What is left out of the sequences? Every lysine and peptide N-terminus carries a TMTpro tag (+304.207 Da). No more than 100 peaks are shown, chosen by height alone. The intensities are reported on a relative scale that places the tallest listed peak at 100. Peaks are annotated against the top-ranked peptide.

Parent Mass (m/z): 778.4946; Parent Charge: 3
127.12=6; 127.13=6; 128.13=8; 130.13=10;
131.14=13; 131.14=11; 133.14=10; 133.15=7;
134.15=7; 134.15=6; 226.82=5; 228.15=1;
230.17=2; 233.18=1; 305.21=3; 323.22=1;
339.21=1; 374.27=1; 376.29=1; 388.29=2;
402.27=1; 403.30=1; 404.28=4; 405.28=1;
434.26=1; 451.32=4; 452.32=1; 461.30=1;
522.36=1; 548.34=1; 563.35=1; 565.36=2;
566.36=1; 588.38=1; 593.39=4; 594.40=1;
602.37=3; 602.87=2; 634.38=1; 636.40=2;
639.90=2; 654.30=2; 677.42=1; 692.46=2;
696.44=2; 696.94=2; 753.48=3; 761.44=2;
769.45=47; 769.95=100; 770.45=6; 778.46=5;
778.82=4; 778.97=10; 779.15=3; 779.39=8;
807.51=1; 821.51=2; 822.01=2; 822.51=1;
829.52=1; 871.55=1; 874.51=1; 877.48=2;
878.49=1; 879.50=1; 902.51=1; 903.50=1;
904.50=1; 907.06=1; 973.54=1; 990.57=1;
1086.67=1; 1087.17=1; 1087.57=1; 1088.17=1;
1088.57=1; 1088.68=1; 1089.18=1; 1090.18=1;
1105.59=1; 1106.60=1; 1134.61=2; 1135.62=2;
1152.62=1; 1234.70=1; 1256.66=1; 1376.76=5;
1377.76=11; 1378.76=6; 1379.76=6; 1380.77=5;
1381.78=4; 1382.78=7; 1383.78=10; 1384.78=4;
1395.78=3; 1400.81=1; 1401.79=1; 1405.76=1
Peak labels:
131.14 reporter ion
131.14 reporter ion
130.13 reporter ion
133.14 reporter ion
128.13 reporter ion
134.15 reporter ion
133.15 reporter ion
127.12 reporter ion
134.15 reporter ion
127.13 reporter ion
451.32 y1
593.39 y3
305.21 tag ion
822.01 b9++ isotope
821.51 b9++
696.94 b7++ isotope
692.46 y4
696.44 b7++
639.90 b6++
434.26 b1
522.36 y2
829.52 y5
594.40 y3 isotope
452.32 y1 isotope
822.51 b9++ 2nd isotope
Hits: {"EIKPTTILHVAAK": "high, 90%"}
Mods: only the fixed ones; Formula: C89[13C]21H188N20[15N]6O27; Calculated monoisotopic mass: 2332.4664 Da; Intensity explained: 26%; Measured neutral mass: 2332.462 Da; Order not fixed by the main ion series: I2-T6

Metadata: Protein digestion was performed with trypsin. The instrument was Orbitrap Fusion Lumos.